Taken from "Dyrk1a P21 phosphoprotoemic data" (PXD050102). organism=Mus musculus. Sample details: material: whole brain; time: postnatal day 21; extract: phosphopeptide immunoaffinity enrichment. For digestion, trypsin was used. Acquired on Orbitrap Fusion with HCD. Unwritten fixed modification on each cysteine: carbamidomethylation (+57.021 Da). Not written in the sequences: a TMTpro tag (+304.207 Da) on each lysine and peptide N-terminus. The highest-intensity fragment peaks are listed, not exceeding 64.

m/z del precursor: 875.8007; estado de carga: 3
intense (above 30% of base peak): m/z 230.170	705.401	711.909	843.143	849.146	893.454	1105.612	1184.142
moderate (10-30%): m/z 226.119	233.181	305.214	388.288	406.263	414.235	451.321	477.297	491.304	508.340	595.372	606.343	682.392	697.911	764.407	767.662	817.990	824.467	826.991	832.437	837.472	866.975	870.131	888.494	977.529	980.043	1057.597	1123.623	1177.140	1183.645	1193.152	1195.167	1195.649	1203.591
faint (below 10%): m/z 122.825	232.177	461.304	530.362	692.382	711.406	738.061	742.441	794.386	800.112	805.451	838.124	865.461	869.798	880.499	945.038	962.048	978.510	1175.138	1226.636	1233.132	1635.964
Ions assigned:
- y4, 414.235
- y11, 1203.591
- y13^2 +PK, 866.975
- b1 +T, 406.263
- b2 +A, 477.297
- b3 +E, 606.343
- b5 +GT, 764.407
- b6 +E, 893.454
- b8^2 +PK, 711.909
- b10^2 +PQ, 824.467
- b12^2 +GA, 888.494
- b13^2 +I, 945.038
- y9-H3PO4, 880.499
- y11-H3PO4, 1105.612
- y13-H3PO4^2, 817.990
- b15-H3PO4^2, 1057.597
- a6, 865.461
- prec-H3PO4^3, 843.143
- prec-H2O^3, 869.798
- prec-NH3^3, 870.131
- PQ internal, 226.119
- PK internal, 530.362
- intact tag, 305.214
Candidate: TAEGTEPKPQGAIRS[+79.9663]PQGL
Probability: 0.99
Mods: phosphorylation on S15; Elemental formula: C98[13C]14H188N27[15N]4O38P; Calculated mass: 2624.3820 Da; Share of listed intensity explained: 49%; Cleavages seen: 10 of 18; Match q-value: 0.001; Species: Mus musculus; Order not shown by the fragments: G4-T5, P7-K8, P9-Q10, G11-A12, R14-S15, P16-L19